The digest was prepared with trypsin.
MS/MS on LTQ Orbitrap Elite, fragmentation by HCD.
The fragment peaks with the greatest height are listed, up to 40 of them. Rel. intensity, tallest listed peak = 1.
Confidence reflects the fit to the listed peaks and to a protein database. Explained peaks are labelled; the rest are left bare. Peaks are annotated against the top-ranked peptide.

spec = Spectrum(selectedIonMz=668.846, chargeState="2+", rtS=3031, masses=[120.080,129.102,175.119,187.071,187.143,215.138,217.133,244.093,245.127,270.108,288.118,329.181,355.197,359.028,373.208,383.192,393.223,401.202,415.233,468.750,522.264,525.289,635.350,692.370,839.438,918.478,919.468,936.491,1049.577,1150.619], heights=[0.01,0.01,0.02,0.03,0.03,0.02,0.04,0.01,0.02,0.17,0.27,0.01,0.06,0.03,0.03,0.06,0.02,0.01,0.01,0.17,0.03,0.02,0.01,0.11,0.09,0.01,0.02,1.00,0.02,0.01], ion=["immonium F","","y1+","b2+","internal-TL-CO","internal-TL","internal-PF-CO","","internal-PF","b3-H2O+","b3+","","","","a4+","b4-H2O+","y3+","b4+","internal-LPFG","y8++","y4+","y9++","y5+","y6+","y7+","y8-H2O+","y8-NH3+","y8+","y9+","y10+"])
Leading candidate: ADTLPFGLEAFR
P(correct): 99%
Lower-ranked matches: none in contention
Mods: none | Formula: C62H93N15O18 | Intensity explained: 95%